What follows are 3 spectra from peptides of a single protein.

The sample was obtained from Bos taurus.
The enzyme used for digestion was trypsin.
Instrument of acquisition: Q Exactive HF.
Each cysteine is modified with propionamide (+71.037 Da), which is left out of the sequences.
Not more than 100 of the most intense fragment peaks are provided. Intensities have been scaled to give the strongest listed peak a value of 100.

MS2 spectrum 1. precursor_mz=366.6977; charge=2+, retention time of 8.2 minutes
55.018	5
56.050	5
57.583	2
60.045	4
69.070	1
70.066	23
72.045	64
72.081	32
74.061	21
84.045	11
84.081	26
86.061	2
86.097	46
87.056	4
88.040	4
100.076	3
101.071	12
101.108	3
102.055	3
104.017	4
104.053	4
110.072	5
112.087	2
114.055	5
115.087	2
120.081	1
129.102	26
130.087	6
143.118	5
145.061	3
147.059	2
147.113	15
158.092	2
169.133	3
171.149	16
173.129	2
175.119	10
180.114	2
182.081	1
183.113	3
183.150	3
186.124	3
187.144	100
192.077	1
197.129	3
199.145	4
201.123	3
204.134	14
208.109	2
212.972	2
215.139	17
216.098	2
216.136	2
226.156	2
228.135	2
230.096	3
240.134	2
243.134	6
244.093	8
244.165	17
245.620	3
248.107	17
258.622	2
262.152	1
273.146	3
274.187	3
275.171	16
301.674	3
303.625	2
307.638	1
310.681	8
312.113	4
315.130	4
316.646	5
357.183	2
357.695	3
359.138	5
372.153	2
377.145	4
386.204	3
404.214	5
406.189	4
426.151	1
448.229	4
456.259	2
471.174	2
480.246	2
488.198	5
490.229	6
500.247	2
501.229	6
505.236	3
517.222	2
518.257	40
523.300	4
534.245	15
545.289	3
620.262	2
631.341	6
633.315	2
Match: TLNEAGK
Conf.: 0.99
Next best: nothing close
Ions assigned: {"a1+": 74.061, "imm E-H2O": 84.045, "imm K-NH3": 84.081, "imm L/I": 86.097, "imm N": 87.056, "imm K": 101.108, "imm E": 102.055, "y1-H2O+": 129.102, "y1-NH3+": 130.087, "y1+": 147.113, "y2-H2O+": 186.124, "a2+": 187.144, "b2-H2O+": 197.129, "y2+": 204.134, "b2+": 215.139, "y3+": 275.171, "NEA internal": 315.130, "parent-H2O++": 357.695, "NEAG internal": 372.153, "y4-H2O+": 386.204, "y4+": 404.214, "y5-H2O+": 500.247, "y5-NH3+": 501.229, "y5+": 518.257, "y6+": 631.341}

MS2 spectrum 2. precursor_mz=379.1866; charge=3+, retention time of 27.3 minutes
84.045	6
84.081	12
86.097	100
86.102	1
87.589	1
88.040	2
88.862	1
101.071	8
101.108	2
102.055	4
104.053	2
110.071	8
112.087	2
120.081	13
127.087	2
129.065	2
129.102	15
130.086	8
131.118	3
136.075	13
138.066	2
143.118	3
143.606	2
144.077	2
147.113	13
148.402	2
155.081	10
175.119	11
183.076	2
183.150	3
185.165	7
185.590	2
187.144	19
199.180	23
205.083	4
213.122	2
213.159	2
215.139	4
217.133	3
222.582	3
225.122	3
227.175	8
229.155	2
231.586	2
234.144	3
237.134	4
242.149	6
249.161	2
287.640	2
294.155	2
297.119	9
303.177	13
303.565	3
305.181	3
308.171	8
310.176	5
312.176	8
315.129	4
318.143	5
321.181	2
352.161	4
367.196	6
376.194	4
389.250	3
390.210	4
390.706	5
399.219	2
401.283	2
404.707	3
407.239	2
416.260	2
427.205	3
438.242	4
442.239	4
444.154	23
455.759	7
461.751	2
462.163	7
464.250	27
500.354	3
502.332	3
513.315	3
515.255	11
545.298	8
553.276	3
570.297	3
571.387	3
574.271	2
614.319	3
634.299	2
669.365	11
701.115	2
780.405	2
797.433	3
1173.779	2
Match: EANM(ox)PLPGYK
Conf.: 0.99
Next best: nothing close
Ions assigned: {"imm E-H2O": 84.045, "imm K-NH3": 84.081, "imm L/I": 86.097, "imm K": 101.108, "a1+": 102.055, "imm M": 104.053, "y1-H2O+": 129.102, "y1-NH3+": 130.086, "imm Y": 136.075, "y1+": 147.113, "b2-H2O+": 183.076, "b3-H2O+": 297.119, "y2+": 310.176, "b3+": 315.129, "PGY internal": 318.143, "y3+": 367.196, "b4-H2O+": 444.154, "b4+": 462.163, "y4+": 464.250}

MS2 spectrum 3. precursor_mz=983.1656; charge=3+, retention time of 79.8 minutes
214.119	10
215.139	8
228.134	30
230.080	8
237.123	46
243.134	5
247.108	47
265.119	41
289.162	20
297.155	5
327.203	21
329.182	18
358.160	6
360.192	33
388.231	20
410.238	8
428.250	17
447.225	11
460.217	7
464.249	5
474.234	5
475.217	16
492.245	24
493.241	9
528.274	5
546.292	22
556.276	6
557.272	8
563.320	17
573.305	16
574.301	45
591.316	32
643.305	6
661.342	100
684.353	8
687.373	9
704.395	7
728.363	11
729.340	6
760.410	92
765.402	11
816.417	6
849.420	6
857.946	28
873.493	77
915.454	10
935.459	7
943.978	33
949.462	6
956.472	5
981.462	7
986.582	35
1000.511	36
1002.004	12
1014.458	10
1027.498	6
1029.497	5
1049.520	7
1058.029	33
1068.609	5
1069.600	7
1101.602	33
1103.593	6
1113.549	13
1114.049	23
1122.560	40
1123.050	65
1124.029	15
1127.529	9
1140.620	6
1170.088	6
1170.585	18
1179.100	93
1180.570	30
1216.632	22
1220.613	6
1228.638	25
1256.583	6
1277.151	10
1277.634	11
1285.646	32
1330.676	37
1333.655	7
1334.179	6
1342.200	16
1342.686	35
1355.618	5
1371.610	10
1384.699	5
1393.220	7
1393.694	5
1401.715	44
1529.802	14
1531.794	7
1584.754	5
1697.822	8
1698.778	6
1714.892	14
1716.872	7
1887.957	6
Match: YTLNVLEDLGDGQKANDDIIVSWVNR
Conf.: 0.99
Next best: nothing close
Ions assigned: {"NV internal": 214.119, "TL internal": 215.139, "LN internal": 228.134, "a2+": 237.123, "LE internal": 243.134, "b2-H2O+": 247.108, "b2+": 265.119, "y2+": 289.162, "LNV internal": 327.203, "TLN internal": 329.182, "LED internal": 358.160, "b3-H2O+": 360.192, "y3+": 388.231, "y7-H2O++": 428.250, "a4+": 464.249, "b4-H2O+": 474.234, "b4-NH3+": 475.217, "b4+": 492.245, "a5+": 563.320, "b5-H2O+": 573.305, "y4+": 574.301, "b5+": 591.316, "y5+": 661.342, "b6-NH3+": 687.373, "b6+": 704.395, "y6+": 760.410, "y13++": 765.402, "b7-NH3+": 816.417, "y15-NH3++": 849.420, "y15++": 857.946, "y7+": 873.493, "y16++": 915.454, "y17-NH3++": 935.459, "y17++": 943.978, "b18++": 981.462, "y8+": 986.582, "y18++": 1000.511, "b19-NH3++": 1029.497, "y19-NH3++": 1049.520, "y19++": 1058.029, "y9+": 1101.602, "y20-H2O++": 1113.549, "y20-NH3++": 1114.049, "y20++": 1122.560, "y21-H2O++": 1170.088, "y21-NH3++": 1170.585, "y21++": 1179.100, "y10+": 1216.632, "y22++": 1228.638, "y23-NH3++": 1277.151, "y23++": 1285.646, "y11+": 1330.676, "y24-NH3++": 1333.655, "y24++": 1342.200, "y12-NH3+": 1384.699, "y12+": 1401.715, "y13+": 1529.802, "y15+": 1714.892}

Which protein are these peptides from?
Plastin-3 (PLS3, A7E3Q8).

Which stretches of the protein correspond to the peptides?
EANMPLPGYK (43-52), YTLNVLEDLGDGQKANDDIIVSWVNR (505-530), TLNEAGK (531-537).

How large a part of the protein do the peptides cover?
That is 43 of 630 residues, so 7%.